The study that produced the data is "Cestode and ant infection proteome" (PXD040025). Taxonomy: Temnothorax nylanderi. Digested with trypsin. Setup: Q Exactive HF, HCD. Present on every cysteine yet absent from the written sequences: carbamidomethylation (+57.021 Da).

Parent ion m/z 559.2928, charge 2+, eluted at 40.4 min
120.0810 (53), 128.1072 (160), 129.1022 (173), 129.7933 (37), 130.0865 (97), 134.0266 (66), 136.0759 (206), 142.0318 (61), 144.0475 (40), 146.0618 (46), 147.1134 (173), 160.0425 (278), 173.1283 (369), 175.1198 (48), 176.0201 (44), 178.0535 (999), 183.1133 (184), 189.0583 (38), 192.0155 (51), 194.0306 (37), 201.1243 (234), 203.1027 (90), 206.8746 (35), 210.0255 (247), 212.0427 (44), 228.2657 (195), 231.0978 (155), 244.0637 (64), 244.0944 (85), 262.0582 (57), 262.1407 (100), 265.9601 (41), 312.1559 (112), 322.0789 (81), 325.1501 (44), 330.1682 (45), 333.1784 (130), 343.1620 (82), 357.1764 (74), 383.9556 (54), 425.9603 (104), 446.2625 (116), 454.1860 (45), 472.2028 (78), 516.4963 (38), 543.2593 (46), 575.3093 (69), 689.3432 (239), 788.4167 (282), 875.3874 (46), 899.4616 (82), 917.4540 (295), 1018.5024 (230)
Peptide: VTEVNELADK 99%
PTMs: none | Elemental formula: C47H80N12O19 | Error: +4.3 ppm | Precursor neutral mass: 1116.571 Da | Stretches of unproven order: none
Peak assignments:
mz,ion
173.1283,a2+
917.4540,y8+
788.4167,y7+
689.3432,y6+
201.1243,b2+
1018.5024,y9+
183.1133,b2-H2O+
147.1134,y1+
129.1022,y1-H2O+
231.0978,internal TE
333.1784,y3+
446.2625,y4+
312.1559,b3-H2O+
262.1407,y2+
130.0865,y1-NH3+
203.1027,internal TE-CO
244.0944,internal NE
343.1620,internal EVN
472.2028,internal EVNE
357.1764,internal NEL
575.3093,y5+
330.1682,b3+
325.1501,internal EVN-H2O